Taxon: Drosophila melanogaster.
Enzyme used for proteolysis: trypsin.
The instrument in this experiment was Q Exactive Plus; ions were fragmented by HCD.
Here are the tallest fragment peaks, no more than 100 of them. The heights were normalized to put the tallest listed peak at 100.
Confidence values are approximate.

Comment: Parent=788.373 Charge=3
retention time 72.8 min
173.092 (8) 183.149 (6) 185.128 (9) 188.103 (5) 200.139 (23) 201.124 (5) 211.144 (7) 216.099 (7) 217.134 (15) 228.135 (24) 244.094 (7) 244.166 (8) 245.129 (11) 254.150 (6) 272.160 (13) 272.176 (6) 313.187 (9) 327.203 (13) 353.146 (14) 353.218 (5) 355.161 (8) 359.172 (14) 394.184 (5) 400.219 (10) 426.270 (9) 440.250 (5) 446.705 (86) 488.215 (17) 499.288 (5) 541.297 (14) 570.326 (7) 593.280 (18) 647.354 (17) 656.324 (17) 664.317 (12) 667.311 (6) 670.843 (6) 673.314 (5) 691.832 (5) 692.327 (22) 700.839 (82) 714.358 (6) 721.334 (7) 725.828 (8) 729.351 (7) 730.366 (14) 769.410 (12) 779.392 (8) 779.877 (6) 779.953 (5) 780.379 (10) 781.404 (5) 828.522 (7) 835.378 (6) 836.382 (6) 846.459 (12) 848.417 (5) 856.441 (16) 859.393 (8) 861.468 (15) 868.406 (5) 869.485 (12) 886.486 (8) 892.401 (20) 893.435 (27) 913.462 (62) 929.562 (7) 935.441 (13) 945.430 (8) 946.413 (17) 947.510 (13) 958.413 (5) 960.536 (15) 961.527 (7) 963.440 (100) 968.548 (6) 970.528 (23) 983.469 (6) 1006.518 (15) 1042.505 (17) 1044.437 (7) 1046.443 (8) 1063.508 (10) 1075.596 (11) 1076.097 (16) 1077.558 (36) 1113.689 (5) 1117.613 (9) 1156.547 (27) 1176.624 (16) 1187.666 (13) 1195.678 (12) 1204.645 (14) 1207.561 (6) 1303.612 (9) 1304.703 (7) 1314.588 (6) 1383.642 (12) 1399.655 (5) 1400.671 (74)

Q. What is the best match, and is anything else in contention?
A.
- HQQAQAGNGAPFNEGSLDDIQR(+10)	near certain, 99%

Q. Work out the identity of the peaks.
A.
- b10+, 963.440
- b9++, 446.705
- y12++, 700.839
- y12+, 1400.671
- y8+, 913.462
- y10+, 1156.547
- y12-NH3++, 692.327
- b9+, 892.401
- b5+, 593.280
- y9+, 1042.505
- b10-NH3+, 946.413
- int. PFNE, 488.215
- y5+, 656.324
- y7+, 856.441
- int. PF-CO, 217.134
- y4+, 541.297
- int. PFN, 359.172
- a10+, 935.441
- y6+, 769.410
- y12-NH3+, 1383.642
- b6+, 664.317
- int. PF, 245.129
- y3+, 426.270
- y1+, 185.128
- y2+, 313.187
- y11+, 1303.612
- b10-H2O+, 945.430
- b14++, 725.828
- b7+, 721.334
- int. NE-CO, 216.099
- int. NE, 244.094
- b8+ M+1, 836.382
- b8+, 835.378
- b12+, 1207.561
- b3+, 394.184
- y12-H2O++, 691.832
- int. SL, 201.124

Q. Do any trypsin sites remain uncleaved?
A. No missed sites.